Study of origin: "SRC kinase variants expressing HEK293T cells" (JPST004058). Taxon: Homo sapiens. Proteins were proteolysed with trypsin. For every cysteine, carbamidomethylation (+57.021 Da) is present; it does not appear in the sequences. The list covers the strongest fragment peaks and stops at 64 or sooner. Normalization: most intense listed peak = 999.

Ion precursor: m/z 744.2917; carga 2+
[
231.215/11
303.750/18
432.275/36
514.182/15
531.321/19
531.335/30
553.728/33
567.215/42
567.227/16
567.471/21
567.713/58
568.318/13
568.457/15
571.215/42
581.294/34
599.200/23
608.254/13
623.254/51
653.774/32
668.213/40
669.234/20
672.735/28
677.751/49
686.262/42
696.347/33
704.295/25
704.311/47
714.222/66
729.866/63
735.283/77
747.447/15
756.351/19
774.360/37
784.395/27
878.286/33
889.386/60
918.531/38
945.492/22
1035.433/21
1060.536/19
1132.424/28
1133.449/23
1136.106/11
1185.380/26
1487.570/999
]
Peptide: [-17.0265]-QMLY[+79.9663]DY[+79.9663]VERK - 0.99
Modified residues: cyclisation to pyroglutamate on the N-terminus, phosphorylation on Y4 and phosphorylation on Y6 | Mass error: +5.6 ppm | Intensity explained: 59% | Cleavages seen: 6 of 9 | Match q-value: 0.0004 | Organism: Homo sapiens | Measured neutral mass: 1486.569 Da | Residues whose order the peaks leave open: Q1-M2, V7-E8, R9-K10
Assigned peaks:
- y4, 531.321
- y5 +Y[+79.9663], 774.360
- y6 +D, 889.386
- y7 +Y[+79.9663], 1132.424
- y8^2+ +L, 623.254
- b4, 599.200
- b5 +D, 714.222
- b8 +Y[+79.9663]VE, 1185.380
- y5-18, 756.351
- prec-18^2+, 735.283
- prec, 1487.570